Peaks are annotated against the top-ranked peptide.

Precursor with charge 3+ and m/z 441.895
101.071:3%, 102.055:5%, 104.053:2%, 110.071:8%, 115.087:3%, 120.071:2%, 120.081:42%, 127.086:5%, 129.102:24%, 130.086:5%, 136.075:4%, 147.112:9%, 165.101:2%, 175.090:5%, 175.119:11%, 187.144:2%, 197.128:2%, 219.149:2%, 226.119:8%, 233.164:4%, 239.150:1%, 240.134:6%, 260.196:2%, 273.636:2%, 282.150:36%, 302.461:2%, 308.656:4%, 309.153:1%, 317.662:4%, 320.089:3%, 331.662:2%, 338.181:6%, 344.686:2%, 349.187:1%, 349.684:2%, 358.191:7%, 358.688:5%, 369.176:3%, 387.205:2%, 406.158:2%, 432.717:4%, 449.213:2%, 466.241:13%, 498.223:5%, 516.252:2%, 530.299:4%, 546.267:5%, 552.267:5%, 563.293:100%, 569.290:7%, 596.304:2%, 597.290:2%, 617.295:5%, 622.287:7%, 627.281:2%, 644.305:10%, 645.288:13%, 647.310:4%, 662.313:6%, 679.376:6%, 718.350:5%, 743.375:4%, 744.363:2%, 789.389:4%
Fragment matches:
175.119,y1
338.181,y2
466.241,y3
563.293,y4
282.150,y4^2+
662.313,b5
331.662,b5^2+
449.213,y3-NH3
546.267,y4-NH3
273.636,y4-NH3^2+
239.150,b2-H2O
240.134,b2-NH3
120.081,b2-H2O^2+
369.176,b3-NH3
498.223,b4-NH3
644.305,b5-H2O
645.288,b5-NH3
743.375,b6-H2O
744.363,b6-NH3
101.071,a1
197.128,VP internal
226.119,PQ internal
406.158,EEF internal
102.055,Imm-E
136.075,Imm-Y
Interpretation: QKEEFVPQYR - 99%
Modified residues: none | Monoisotopic mass: 1322.6619 Da | Share of listed intensity explained: 64% | Bond coverage: 5 of 9 | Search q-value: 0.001 | Organism: Nasonia vitripennis | Order not shown by the fragments: Q1-F5

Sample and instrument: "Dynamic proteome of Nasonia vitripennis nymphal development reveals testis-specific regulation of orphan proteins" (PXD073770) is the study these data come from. The analysed material came from Nasonia vitripennis. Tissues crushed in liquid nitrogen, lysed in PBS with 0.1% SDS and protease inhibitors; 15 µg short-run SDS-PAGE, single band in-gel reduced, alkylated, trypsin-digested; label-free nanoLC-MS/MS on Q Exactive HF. The peptides result from digestion with trypsin. Source instrument: Q Exactive HF.